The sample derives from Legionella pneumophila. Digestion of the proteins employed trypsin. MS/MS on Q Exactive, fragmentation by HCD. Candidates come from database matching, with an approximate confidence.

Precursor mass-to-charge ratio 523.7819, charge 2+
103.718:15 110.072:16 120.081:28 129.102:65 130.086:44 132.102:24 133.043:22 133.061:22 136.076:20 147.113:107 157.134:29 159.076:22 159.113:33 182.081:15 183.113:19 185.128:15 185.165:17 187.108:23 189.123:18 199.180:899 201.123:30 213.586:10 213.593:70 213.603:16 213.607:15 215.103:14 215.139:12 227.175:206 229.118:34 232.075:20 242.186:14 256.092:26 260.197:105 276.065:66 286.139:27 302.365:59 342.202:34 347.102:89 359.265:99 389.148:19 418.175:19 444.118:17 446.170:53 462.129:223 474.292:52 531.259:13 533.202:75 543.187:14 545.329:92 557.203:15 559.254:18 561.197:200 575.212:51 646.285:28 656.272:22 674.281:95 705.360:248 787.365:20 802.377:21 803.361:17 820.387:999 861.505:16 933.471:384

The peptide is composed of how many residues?
9 residues long.

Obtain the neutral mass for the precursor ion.
1045.549 Da, calculated as (m/z − 1.00728) × 2.

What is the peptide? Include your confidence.
* ILDC[+57.0215]ADVIK | 0.99

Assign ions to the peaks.
820.387 y7
199.180 a2
933.471 y8
705.360 y6
462.129 internal DC[+57.0215]AD
227.175 b2
147.113 y1
260.197 y2
359.265 y3
545.329 y5
347.102 internal DC[+57.0215]A
276.065 internal DC[+57.0215]
129.102 y1-H2O
446.170 internal C[+57.0215]ADV
474.292 y4
130.086 y1-NH3
229.118 internal LD
342.202 b3
201.123 internal LD-CO
286.139 internal ADV
187.108 internal DV-CO
133.043 immonium C(cam)
802.377 y7-H2O
232.075 internal C[+57.0215]A
787.365 b7
389.148 internal LDC[+57.0215]
803.361 y7-NH3
215.103 internal DV
242.186 y2-H2O